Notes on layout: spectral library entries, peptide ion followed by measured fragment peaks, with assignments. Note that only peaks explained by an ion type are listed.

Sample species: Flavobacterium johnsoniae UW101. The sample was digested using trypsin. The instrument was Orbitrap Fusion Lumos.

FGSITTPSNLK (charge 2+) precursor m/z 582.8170
760.420, 999 "y7"
558.325, 865 "y5"
120.080, 484 "imm(F)"
205.097, 476 "b2"
292.129, 401 "b3"
274.119, 391 "b3-H2O"
659.373, 356 "y6"
173.128, 282 "int SI-CO"
1017.556, 231 "y10"
873.505, 212 "y8"
129.102, 201 "y1-H2O"
960.533, 191 "y9"
147.113, 139 "y1"
177.102, 131 "a2"
130.086, 117 "y1-NH3"
215.139, 114 "int IT"
260.197, 102 "y2"
412.220, 87 "int PSNL"
201.123, 87 "int SI"
461.272, 77 "y4"
374.240, 77 "y3"
299.135, 76 "int PSN"
Assignment confidence: 99%

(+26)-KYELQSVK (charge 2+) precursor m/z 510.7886
502.275, 999 "precursor-NH3^2"
147.112, 507 "y1"
866.458, 474 "y7"
703.396, 387 "y6"
155.117, 363 "b1"
129.101, 351 "y1-H2O"
130.085, 346 "y1-NH3"
758.372, 337 "b6-NH3"
671.338, 227 "b5-NH3"
757.385, 209 "b6-H2O"
560.306, 208 "b4"
775.395, 206 "b6"
333.212, 195 "y3"
127.122, 191 "a1"
688.363, 179 "b5"
543.279, 166 "b4-NH3"
246.180, 158 "y2"
574.354, 130 "y5"
447.222, 94 "b3"
318.180, 86 "b2"
430.196, 81 "b3-NH3"
856.454, 73 "b7-H2O"
874.465, 70 "b7"
379.196, 69 "b6-H2O^2"
101.070, 68 "imm(Q)"
136.075, 66 "imm(Y)"
461.271, 56 "y4"
379.693, 53 "b6-NH3^2"
159.111, 46 "int SV-CO"
501.782, 41 "precursor-H2O^2"
685.388, 41 "y6-H2O"
388.201, 38 "b6^2"
532.312, 37 "a4"
344.688, 30 "b5^2"
300.170, 28 "b2-H2O"
406.194, 28 "int YEL"
293.112, 27 "int YE"
443.260, 26 "y4-H2O"
187.107, 26 "int SV"
429.211, 25 "b3-H2O"
Assignment confidence: 90%

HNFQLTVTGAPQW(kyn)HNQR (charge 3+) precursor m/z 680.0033
969.460, 999 "y7"
485.235, 462 "y7^2"
1097.521, 302 "y9"
1198.565, 287 "y10"
554.277, 270 "y4"
744.350, 231 "y5"
252.108, 227 "b2"
723.354, 202 "b6-H2O"
741.365, 197 "b6"
527.234, 195 "b4"
640.317, 192 "b5"
1069.536, 152 "b10"
226.118, 146 "int PQ"
417.218, 137 "y3"
872.408, 126 "y6"
362.182, 111 "b6-H2O^2"
952.438, 98 "y7-NH3"
371.185, 93 "b6^2"
998.498, 92 "b9"
1297.632, 89 "y11"
822.418, 84 "b7-H2O"
727.326, 82 "y5-NH3"
1398.679, 82 "y12"
599.786, 79 "y10^2"
173.128, 78 "int TV-CO"
840.430, 72 "b7"
390.175, 70 "int NFQ"
411.714, 69 "b7-H2O^2"
462.238, 66 "b8-H2O^2"
490.748, 65 "b9-H2O^2"
520.755, 63 "y8^2"
381.166, 62 "b3-H2O"
399.175, 59 "b3"
276.134, 58 "int FQ"
1052.525, 54 "b10-H2O isotope"
1040.497, 50 "y8"
201.122, 47 "int TV"
175.118, 45 "y1"
1051.528, 42 "b10-H2O"
674.331, 41 "precursor-NH3^3"
1279.617, 38 "y11-H2O"
756.393, 38 "y13^2"
1511.762, 37 "y13"
416.194, 36 "int PQW(kyn)"
Assignment confidence: 90%